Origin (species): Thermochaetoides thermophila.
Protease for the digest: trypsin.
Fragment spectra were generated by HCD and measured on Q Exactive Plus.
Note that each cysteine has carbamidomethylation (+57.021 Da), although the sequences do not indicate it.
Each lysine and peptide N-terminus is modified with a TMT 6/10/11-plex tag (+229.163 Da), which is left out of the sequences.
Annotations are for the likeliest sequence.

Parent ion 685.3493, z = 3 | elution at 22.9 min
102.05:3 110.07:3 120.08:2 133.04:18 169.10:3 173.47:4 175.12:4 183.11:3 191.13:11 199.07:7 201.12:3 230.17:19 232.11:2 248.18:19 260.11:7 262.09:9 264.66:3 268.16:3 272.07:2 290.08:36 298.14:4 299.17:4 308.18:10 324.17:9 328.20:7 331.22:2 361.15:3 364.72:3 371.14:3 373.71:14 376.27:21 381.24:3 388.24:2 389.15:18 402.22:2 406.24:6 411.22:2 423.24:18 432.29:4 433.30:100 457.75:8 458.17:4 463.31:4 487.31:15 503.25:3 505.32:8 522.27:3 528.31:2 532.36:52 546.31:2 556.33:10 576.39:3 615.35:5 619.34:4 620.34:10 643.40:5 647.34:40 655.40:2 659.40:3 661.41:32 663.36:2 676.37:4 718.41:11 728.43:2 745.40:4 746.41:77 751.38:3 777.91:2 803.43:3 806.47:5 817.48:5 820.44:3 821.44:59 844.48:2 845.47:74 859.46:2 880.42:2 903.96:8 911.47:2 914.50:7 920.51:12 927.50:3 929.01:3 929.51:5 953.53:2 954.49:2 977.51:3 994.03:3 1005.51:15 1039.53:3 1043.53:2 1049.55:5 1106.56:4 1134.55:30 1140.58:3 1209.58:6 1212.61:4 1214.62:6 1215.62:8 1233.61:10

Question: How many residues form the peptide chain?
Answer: Peptide length = 14 residues.

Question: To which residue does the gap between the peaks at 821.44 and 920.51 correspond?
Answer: Gap: 99.07 | Match: valine (V) | Residue mass: 99.07

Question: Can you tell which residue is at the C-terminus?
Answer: Lysine, i.e. K.

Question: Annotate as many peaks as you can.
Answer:
376.27: y1
433.30: y2
532.36: y3
661.41: y4
821.44: y5
411.22: y5^2+
920.51: y6
1049.55: y7
1209.58: y8
388.24: b2
487.31: b3
647.34: b4
746.41: b5
845.47: b6
1005.51: b7
1134.55: b8
1233.61: b9
643.40: y4-H2O
803.43: y5-H2O
402.22: y5-H2O^2+
619.34: a4
718.41: a5
817.48: a6
977.51: a7
1106.56: a8
183.11: internal TV-H2O
201.12: internal TV
232.11: internal VC-CO
260.11: internal VC
262.09: internal CE-CO
272.07: internal CE-H2O
290.08: internal CE
361.15: internal TVC
371.14: internal VCE-H2O
389.15: internal VCE
102.05: immonium E
133.04: immonium C(cam)
230.17: intact tag

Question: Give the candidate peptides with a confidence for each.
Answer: GTVCVVCEVCEVGK (prob. 90%)

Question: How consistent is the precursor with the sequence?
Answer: The m/z calculates to 685.3543, so the error is -7.4 ppm.

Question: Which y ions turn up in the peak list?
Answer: y1, y2, y3, y4, y5, y6, y7 and y8.

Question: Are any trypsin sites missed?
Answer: The peptide contains none.